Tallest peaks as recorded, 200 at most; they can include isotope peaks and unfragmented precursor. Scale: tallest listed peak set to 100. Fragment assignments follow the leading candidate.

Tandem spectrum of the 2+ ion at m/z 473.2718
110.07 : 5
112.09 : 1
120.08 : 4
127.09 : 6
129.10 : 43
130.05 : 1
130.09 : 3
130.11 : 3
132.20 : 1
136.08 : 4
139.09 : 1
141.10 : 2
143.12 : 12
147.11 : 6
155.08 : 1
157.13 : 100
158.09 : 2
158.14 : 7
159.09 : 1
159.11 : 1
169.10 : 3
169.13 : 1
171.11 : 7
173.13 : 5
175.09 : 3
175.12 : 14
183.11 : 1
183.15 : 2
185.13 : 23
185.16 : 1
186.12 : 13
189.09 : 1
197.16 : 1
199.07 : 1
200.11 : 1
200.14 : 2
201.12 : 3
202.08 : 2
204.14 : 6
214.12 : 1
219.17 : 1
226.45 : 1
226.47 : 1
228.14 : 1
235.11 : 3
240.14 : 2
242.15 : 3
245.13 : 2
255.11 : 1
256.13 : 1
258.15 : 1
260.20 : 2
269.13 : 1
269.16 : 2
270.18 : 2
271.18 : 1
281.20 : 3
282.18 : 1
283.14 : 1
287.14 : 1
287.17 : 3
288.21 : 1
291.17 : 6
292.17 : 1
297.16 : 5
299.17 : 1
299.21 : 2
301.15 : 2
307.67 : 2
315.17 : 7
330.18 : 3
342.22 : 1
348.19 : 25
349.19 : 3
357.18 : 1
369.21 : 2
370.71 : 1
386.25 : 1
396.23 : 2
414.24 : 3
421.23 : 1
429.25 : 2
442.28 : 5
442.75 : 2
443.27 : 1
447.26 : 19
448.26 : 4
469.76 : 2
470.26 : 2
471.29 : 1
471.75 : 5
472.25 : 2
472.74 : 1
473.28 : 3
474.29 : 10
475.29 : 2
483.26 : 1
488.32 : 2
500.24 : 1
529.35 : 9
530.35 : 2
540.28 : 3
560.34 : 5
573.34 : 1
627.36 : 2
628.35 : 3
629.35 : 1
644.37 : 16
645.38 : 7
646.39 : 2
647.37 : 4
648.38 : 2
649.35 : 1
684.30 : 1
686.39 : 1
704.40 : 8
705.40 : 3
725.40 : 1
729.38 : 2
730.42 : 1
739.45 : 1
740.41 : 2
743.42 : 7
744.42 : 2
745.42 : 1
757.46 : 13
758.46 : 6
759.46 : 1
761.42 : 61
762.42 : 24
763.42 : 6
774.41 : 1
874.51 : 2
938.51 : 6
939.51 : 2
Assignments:
147.11 y1 +K
204.14 y2 +G
291.17 y3 +S
348.19 y4 +G
447.26 y5 +V
560.34 y6 +I
647.37 y7 +S
704.40 y8 +G
761.42 y9 +G
874.51 y10 +L
185.13 b2 +AL
242.15 b3 +G
129.10 y1-H2O
130.09 y1-NH3
186.12 y2-H2O
330.18 y4-H2O
429.25 y5-H2O
686.39 y8-H2O
157.13 a2
143.12 internal LG-CO
171.11 internal LG
173.13 internal SI-CO
183.11 internal SI-H2O
201.12 internal SI
202.08 internal GGS
228.14 internal LGG
240.14 internal GSI-H2O
258.15 internal GSI
270.18 internal IVG
301.15 internal VGSG
315.17 internal LGGS
130.11 y1-H2O isotope
158.14 a2 isotope
292.17 y3 isotope
349.19 y4 isotope
448.26 y5 isotope
648.38 y7 isotope
705.40 y8 isotope
762.42 y9 isotope
763.42 y9 2nd isotope
Plausible peptides: {"ALGGSIVGSGK": "very strong, 99%"}
Modified residues: none | Elemental formula: C40H72N12O14 | Monoisotopic mass: 944.5291 Da | Precursor error: -0.1 ppm | Bond coverage: 10 of 10

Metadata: Proteins were subjected to digestion with trypsin. The technique used to fragment the peptides was HCD.